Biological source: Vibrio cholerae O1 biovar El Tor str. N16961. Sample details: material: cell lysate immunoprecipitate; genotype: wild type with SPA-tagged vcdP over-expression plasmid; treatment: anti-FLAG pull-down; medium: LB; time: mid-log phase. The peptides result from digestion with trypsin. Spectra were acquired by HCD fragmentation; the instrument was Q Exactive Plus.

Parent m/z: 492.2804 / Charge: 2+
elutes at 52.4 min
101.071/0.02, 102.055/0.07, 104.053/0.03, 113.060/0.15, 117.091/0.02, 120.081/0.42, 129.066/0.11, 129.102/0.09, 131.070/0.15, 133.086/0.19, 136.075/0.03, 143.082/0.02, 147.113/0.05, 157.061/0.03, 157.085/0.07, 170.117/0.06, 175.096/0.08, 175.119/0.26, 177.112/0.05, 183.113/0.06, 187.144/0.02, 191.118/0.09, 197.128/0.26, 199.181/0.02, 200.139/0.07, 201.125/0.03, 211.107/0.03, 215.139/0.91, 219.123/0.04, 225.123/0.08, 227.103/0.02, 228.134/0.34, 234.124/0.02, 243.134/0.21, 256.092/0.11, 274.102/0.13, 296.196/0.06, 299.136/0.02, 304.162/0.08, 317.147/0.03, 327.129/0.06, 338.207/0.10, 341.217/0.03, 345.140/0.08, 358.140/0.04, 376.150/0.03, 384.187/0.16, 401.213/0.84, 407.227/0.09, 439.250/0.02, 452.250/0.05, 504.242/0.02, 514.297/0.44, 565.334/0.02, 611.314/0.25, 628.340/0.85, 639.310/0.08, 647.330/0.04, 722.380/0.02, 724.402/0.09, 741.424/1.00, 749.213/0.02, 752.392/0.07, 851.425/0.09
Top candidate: EILNLPER
ID confidence: very high, 99%
Modified residues: none; Precursor error: +1.5 ppm; Bonds covered: 6 of 7; From protein: Oligopeptide ABC transporter, ATP-binding protein (VC_1094, Q9KT11); Residues: 74-81; Precursor neutral mass: 982.546 Da; Order not fixed by the main ion series: E1-I2
Peak labels:
102.055,a1+
175.119,y1+
200.139,int(LN-CO)
215.139,a2+
225.123,b2-H2O+
227.103,int(PE)
228.134,int(LN)
243.134,b2+
304.162,y2+
338.207,b3-H2O+
341.217,int(ILN)
384.187,y3-NH3+
401.213,y3+
452.250,b4-H2O+
514.297,y4+
565.334,b5-H2O+
611.314,y5-NH3+
628.340,y5+
724.402,y6-NH3+
741.424,y6+